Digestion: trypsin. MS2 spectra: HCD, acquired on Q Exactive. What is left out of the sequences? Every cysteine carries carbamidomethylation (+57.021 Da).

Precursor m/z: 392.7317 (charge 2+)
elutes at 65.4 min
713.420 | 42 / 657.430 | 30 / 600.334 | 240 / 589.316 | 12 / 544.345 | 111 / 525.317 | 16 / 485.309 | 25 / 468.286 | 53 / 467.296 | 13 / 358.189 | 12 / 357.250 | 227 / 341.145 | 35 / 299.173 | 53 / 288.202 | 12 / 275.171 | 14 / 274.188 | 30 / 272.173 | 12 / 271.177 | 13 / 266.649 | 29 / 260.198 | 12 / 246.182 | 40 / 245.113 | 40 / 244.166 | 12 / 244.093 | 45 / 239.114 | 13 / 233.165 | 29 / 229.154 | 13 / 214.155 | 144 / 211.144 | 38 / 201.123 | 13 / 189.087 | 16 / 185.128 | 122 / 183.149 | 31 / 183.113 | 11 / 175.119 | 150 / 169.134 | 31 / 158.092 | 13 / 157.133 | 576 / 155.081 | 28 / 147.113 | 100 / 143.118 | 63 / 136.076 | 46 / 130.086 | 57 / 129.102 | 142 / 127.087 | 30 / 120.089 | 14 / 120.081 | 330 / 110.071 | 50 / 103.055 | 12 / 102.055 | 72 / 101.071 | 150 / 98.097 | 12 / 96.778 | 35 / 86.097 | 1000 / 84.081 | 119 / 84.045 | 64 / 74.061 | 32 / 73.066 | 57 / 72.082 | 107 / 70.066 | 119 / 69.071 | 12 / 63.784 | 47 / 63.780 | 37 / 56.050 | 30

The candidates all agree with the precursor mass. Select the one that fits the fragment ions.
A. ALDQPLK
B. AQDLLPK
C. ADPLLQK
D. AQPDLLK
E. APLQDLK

Result: A, ALDQPLK.

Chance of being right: 0.99
Annotation:
y1	147.11
y2	260.20
y3	357.25
y4	485.31
y5	600.33
y6	713.42
b2	185.13
y1-H2O	129.10
y1-NH3	130.09
y4-H2O	467.30
y4-NH3	468.29
a2	157.13
internal PL-CO	183.15
internal PL	211.14
internal DQ	244.09
internal DQP	341.15
immonium P	70.07
immonium Q-NH3	84.05
immonium K-NH3	84.08
immonium L/I	86.10
immonium Q	101.07